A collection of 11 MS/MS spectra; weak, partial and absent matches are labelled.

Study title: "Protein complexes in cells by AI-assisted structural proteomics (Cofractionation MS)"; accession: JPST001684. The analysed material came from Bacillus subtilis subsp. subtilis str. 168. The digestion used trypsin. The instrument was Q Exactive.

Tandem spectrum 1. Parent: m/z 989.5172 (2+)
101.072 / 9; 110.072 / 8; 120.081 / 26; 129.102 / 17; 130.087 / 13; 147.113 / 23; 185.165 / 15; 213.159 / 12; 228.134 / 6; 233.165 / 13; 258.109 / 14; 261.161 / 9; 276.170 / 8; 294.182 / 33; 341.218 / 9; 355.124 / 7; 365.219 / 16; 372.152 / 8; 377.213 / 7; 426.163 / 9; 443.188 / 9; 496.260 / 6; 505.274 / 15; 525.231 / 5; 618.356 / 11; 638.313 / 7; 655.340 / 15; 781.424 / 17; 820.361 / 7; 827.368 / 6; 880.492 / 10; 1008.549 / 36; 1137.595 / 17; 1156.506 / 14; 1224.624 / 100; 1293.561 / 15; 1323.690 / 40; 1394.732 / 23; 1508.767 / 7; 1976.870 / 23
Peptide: LVQENAVSEGAVYIQTTR
Estimated probability: 99%
Bonds covered: 14 of 17
Fragment ions:
m/z 276.170: y2
m/z 377.213: y3
m/z 505.274: y4
m/z 618.356: y5
m/z 781.424: y6
m/z 880.492: y7
m/z 1008.549: y9
m/z 1137.595: y10
m/z 1224.624: y11
m/z 1323.690: y12
m/z 1394.732: y13
m/z 1508.767: y14
m/z 213.159: b2
m/z 341.218: b3
m/z 655.340: b6
m/z 496.260: y9-NH3^2
m/z 638.313: b6-NH3
m/z 185.165: a2
m/z 228.134: int(VQ)
m/z 258.109: int(QE)
m/z 372.152: int(QEN)
m/z 443.188: int(QENA)
m/z 101.072: Imm-Q

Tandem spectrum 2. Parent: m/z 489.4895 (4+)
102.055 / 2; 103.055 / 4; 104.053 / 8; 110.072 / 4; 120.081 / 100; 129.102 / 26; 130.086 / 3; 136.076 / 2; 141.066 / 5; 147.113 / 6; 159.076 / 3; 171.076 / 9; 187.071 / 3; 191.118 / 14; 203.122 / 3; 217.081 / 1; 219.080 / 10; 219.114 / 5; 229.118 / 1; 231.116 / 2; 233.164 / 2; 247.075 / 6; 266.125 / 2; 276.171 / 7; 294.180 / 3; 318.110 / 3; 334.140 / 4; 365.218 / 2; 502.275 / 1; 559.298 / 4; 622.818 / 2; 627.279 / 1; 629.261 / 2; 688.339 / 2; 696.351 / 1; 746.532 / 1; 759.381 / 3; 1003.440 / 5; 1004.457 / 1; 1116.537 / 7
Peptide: FADMVFKIDEAEGHAFK
Estimated probability: 99%
Bonds covered: 13 of 16
Fragment ions:
m/z 147.113: y1
m/z 294.180: y2
m/z 365.218: y3
m/z 502.275: y4
m/z 559.298: y5
m/z 688.339: y6
m/z 759.381: y7
m/z 1003.440: y9
m/z 1116.537: y10
m/z 622.818: y11^2
m/z 696.351: y12^2
m/z 219.114: b2
m/z 334.140: b3
m/z 129.102: y1-H2O
m/z 130.086: y1-NH3
m/z 276.171: y2-H2O
m/z 191.118: a2
m/z 159.076: int(AD-CO)
m/z 187.071: int(AD)
m/z 203.122: int(MV-CO)
m/z 219.080: int(DM-CO)
m/z 229.118: int(ID)
m/z 231.116: int(MV)
m/z 247.075: int(DM)
m/z 266.125: int(GHA)
m/z 318.110: int(ADM)
m/z 102.055: Imm-E
m/z 104.053: Imm-M
m/z 110.072: Imm-H
m/z 120.081: Imm-F

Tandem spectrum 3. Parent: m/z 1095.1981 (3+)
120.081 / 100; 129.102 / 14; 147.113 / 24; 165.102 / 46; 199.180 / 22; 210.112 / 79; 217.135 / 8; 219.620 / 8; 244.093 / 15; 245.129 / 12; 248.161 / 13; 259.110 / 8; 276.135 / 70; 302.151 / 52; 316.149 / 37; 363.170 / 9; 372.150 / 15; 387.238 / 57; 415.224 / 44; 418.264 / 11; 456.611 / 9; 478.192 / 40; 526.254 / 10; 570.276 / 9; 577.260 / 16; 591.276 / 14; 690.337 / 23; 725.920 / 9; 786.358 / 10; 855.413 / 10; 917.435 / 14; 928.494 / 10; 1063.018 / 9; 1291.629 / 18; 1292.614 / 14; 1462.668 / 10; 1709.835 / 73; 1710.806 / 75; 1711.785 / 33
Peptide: FQSDIVVGDAQPFGIPSAYGGPHC[+71.0371]GFFAVTK
Estimated probability: 90%
Fragment ions:
m/z 147.113: y1
m/z 248.161: y2
m/z 418.264: y4
m/z 1291.629: y12
m/z 1709.835: y16
m/z 855.413: y16^2
m/z 276.135: b2
m/z 363.170: b3
m/z 478.192: b4
m/z 591.276: b5
m/z 690.337: b6
m/z 129.102: y1-H2O
m/z 259.110: b2-NH3
m/z 244.093: int(GDA)
m/z 302.151: int(PFG)
m/z 316.149: int(SDI)
m/z 372.150: int(GDAQ)
m/z 120.081: Imm-F

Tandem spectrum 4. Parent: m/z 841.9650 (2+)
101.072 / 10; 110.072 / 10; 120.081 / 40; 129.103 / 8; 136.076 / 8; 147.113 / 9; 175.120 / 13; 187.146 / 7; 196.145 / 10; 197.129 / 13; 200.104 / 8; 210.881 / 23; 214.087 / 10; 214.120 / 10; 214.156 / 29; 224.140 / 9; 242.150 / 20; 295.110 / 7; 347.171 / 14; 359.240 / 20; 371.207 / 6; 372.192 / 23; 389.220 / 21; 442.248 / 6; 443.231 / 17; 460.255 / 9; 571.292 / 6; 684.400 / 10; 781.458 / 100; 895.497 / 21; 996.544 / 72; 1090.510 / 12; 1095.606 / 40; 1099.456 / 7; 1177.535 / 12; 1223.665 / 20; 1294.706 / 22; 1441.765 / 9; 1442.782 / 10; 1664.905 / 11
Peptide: QLFAQVTNPPIDAIR
Estimated probability: 99%
Bonds covered: 10 of 14
Fragment ions:
m/z 175.120: y1
m/z 359.240: y3
m/z 684.400: y6
m/z 781.458: y7
m/z 895.497: y8
m/z 996.544: y9
m/z 1095.606: y10
m/z 1223.665: y11
m/z 1294.706: y12
m/z 1441.765: y13
m/z 242.150: b2
m/z 389.220: b3
m/z 460.255: b4
m/z 224.140: b2-H2O
m/z 371.207: b3-H2O
m/z 372.192: b3-NH3
m/z 442.248: b4-H2O
m/z 443.231: b4-NH3
m/z 571.292: b5-NH3
m/z 101.072: a1
m/z 214.156: a2
m/z 200.104: int(AQ)
m/z 347.171: int(FAQ)
m/z 120.081: Imm-F

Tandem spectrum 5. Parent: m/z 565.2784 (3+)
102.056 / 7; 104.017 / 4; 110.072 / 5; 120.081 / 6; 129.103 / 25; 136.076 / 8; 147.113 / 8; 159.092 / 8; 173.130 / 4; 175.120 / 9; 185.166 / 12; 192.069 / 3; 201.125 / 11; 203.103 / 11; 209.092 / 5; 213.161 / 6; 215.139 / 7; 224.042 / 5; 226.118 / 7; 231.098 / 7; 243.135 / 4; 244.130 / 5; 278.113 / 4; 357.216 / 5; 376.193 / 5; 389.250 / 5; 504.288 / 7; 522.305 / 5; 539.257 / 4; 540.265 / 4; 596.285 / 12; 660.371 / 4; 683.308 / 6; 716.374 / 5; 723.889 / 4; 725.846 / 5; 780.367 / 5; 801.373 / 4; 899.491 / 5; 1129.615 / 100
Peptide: DKLEEWIEM(ox)SNRK
Estimated probability: 99%
Bonds covered: 7 of 12
Fragment ions:
m/z 147.113: y1
m/z 504.288: y4
m/z 780.367: y6
m/z 540.265: y8^2
m/z 725.846: y11^2
m/z 244.130: b2
m/z 357.216: b3
m/z 801.373: b6
m/z 129.103: y1-H2O
m/z 596.285: y9-NH3^2
m/z 226.118: b2-H2O
m/z 102.056: Imm-E
m/z 159.092: Imm-W

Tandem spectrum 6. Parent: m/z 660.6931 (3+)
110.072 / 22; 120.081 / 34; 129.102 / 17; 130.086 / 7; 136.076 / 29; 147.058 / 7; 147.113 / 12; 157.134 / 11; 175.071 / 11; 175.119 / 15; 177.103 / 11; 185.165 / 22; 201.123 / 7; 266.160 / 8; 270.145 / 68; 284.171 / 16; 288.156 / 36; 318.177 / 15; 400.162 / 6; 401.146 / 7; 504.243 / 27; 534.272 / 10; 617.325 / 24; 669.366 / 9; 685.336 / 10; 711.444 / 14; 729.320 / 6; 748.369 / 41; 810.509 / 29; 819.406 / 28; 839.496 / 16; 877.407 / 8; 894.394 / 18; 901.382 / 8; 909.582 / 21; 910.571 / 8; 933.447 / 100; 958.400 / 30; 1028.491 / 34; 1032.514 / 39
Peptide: TQRPSVC[+71.0371]NAIESLLIHK
Estimated probability: 90%
Fragment ions:
m/z 147.113: y1
m/z 284.171: y2
m/z 839.496: y7
m/z 669.366: b6
m/z 1028.491: b9
m/z 129.102: y1-H2O
m/z 130.086: y1-NH3
m/z 266.160: y2-H2O
m/z 110.072: Imm-H

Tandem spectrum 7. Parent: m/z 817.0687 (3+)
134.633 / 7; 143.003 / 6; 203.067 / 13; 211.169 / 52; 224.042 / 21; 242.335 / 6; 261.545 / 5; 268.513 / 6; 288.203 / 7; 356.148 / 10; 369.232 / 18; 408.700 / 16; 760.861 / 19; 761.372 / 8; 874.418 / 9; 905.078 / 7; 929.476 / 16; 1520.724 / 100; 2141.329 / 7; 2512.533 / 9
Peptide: LYPELPESKYVC[+71.0371]FYPMDKR
Estimated probability: 60%
Fragment ions:
m/z 1520.724: y11
m/z 760.861: y11^2
m/z 929.476: b8

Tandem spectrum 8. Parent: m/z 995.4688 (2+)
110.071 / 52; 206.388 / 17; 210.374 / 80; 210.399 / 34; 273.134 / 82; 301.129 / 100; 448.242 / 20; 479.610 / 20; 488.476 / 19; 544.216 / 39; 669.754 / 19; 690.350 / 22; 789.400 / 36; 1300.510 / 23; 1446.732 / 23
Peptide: HYGGEPANFLDVGGGATAEK
Estimated probability: 90%
Bonds covered: 5 of 19
Fragment ions:
m/z 448.242: y4
m/z 690.350: y8
m/z 789.400: y9
m/z 1446.732: y15
m/z 301.129: b2
m/z 544.216: b5
m/z 273.134: a2
m/z 110.071: Imm-H

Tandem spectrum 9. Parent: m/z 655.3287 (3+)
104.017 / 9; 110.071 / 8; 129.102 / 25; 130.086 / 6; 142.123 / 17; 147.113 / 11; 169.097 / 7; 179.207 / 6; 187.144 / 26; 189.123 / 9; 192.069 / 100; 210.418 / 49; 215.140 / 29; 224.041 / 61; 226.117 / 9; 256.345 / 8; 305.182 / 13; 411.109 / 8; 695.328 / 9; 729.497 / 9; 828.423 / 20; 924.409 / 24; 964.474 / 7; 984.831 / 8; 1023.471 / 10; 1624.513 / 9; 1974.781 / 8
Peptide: ITGANKNEIVNDFNESAK
Estimated probability: 90%
Bonds covered: 7 of 17
Fragment ions:
m/z 147.113: y1
m/z 305.182: y3
m/z 695.328: y6
m/z 924.409: y8
m/z 1023.471: y9
m/z 215.140: b2
m/z 828.423: b8
m/z 129.102: y1-H2O
m/z 130.086: y1-NH3
m/z 187.144: a2

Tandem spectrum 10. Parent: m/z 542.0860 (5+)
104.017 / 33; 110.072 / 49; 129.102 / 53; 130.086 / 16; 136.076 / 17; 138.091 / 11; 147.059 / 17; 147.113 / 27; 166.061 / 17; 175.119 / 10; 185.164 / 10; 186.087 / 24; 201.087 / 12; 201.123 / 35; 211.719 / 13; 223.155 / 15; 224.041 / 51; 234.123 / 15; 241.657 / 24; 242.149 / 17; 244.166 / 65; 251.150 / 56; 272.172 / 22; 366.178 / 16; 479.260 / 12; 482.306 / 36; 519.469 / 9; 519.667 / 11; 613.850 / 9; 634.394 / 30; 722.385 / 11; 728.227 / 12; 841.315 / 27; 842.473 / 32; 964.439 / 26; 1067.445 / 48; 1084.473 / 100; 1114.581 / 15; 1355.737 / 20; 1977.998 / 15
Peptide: LHLDLHDEYSKEEARPYKPLPR
Estimated probability: 90%
Bonds covered: 9 of 21
Fragment ions:
m/z 175.119: y1
m/z 272.172: y2
m/z 482.306: y4
m/z 241.657: y4^2
m/z 613.850: y10^2
m/z 1355.737: y11
m/z 1977.998: y16
m/z 1114.581: y18^2
m/z 519.469: y21^5
m/z 251.150: b2
m/z 479.260: b4
m/z 223.155: a2
m/z 366.178: int(HLD)
m/z 110.072: Imm-H
m/z 136.076: Imm-Y
m/z 519.667: y21^5 13C

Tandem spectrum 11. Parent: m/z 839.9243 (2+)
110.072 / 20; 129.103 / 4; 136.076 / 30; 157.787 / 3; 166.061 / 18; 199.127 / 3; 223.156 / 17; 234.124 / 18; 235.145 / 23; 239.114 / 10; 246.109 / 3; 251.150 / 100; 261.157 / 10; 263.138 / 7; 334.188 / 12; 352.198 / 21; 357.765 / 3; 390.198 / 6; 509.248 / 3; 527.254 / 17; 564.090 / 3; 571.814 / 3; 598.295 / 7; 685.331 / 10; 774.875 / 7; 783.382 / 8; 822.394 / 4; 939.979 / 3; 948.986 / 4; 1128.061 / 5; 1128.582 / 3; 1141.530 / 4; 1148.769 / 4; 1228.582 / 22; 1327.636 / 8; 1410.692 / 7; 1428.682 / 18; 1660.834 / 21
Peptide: LHTVSDEVLSAHEGGK
Estimated probability: 99%
Bonds covered: 10 of 15
Fragment ions:
m/z 261.157: y3
m/z 390.198: y4
m/z 527.254: y5
m/z 598.295: y6
m/z 685.331: y7
m/z 1141.530: y11
m/z 1228.582: y12
m/z 1327.636: y13
m/z 1428.682: y14
m/z 783.382: y15^2
m/z 251.150: b2
m/z 352.198: b3
m/z 129.103: y1-H2O
m/z 509.248: y5-H2O
m/z 1410.692: y14-H2O
m/z 774.875: y15-NH3^2
m/z 334.188: b3-H2O
m/z 223.156: a2
m/z 239.114: int(HT)
m/z 110.072: Imm-H